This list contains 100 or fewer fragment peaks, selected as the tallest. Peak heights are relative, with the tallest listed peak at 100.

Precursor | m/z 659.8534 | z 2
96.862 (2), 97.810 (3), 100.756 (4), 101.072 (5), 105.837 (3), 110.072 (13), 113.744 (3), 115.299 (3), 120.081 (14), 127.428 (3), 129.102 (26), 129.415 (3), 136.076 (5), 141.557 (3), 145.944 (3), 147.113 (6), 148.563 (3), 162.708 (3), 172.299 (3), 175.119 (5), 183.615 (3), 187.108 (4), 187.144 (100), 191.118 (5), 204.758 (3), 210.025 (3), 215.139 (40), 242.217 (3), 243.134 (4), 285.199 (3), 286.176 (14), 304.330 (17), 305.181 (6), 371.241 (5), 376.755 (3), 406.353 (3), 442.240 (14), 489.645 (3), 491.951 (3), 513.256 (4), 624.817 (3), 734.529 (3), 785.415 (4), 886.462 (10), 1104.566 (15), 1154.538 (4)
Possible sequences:
#1 TIAFTETIHSAK (almost certain)
PTMs: none
Elemental formula: C59H95N15O19
Error: -0.5 ppm
Matched intensity: 67%
Observed mass: 1317.692 Da
Peak assignments:
- imm H, 110.072
- imm F, 120.081
- y1-H2O, 129.102
- y1, 147.113
- a2, 187.144
- b2, 215.139
- b3, 286.176
- y3, 305.181
- y4, 442.240
- y7, 785.415
- y8, 886.462
- y10, 1104.566

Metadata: Proteins were digested with trypsin. Acquisition was done on Q Exactive.